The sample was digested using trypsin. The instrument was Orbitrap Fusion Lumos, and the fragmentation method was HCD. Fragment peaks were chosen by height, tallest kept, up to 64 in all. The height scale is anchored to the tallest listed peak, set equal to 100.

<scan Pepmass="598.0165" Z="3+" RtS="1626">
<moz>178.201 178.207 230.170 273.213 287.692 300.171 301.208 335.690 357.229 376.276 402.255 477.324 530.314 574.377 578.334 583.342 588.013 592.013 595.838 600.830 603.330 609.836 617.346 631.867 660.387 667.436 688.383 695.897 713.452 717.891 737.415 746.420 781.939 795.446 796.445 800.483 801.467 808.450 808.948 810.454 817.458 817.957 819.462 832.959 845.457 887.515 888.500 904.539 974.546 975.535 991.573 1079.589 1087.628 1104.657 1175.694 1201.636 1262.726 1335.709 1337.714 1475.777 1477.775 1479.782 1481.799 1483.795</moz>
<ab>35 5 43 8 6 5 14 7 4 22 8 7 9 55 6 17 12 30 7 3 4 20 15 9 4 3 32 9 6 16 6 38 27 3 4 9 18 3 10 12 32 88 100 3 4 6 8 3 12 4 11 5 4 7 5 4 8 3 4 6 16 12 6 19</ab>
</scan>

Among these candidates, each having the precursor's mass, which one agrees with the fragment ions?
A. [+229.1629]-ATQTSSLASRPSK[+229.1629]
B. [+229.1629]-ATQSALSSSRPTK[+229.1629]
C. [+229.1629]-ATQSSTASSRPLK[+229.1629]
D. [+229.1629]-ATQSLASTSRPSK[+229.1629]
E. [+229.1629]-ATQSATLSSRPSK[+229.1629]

The answer is B.

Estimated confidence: 99%
Labelled peaks: 230.170 [tag ion], 273.213 [a1], 287.692 [y3^2], 301.208 [b1], 357.229 [y4-NH3^2], 376.276 [y1], 402.255 [b2], 477.324 [y2], 530.314 [b3], 574.377 [y3], 592.013 [parent-H2O^3], 600.830 [b10-H2O^2], 609.836 [b10^2], 617.346 [b4], 631.867 [y10^2], 660.387 [a5], 688.383 [b5], 695.897 [y11^2], 713.452 [y4-NH3], 737.415 [y12-H2O^2], 746.420 [y12^2], 800.483 [y5-NH3], 801.467 [b6], 887.515 [y6-NH3], 888.500 [b7], 904.539 [y6], 974.546 [y7-NH3], 975.535 [b8], 991.573 [y7], 1087.628 [y8-NH3], 1104.657 [y8], 1175.694 [y9], 1201.636 [b10-NH3], 1262.726 [y10]